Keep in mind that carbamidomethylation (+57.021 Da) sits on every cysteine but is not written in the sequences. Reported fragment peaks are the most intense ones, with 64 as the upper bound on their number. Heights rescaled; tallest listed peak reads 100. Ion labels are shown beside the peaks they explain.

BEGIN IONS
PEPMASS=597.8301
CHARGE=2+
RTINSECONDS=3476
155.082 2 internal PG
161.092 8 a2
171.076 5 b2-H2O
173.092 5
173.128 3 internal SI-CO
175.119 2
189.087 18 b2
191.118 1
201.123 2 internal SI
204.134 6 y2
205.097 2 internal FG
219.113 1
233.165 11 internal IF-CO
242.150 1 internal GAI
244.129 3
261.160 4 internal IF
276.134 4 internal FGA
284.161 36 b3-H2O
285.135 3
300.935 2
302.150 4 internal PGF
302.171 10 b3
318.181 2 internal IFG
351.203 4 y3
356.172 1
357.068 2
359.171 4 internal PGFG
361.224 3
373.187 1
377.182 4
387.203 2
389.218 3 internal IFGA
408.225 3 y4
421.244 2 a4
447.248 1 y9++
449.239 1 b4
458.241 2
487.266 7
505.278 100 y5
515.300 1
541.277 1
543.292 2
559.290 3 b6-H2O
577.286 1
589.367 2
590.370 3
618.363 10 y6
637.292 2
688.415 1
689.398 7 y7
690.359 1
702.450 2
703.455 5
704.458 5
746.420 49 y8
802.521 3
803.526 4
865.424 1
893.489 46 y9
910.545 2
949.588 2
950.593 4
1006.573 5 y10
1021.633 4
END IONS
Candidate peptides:
  TSIFGAIPGFGK, probability 0.99
Calculated mass: 1193.6445 Da
Bonds covered: 9 of 11
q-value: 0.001
Observed mass: 1193.646 Da
Order not shown by the fragments: T1-S2, G11-K12

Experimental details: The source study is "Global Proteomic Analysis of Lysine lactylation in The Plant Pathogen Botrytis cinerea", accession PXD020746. Sample conditions: organism: Botrytis cinerea; strain: B05.10; material: mycelium; genotype: wild type; medium: YEPD; extract: anti-lactyllysine enriched tryptic peptides. Enzymatic digestion was performed using trypsin. Tandem mass spectra were obtained on Q Exactive HF by means of HCD fragmentation.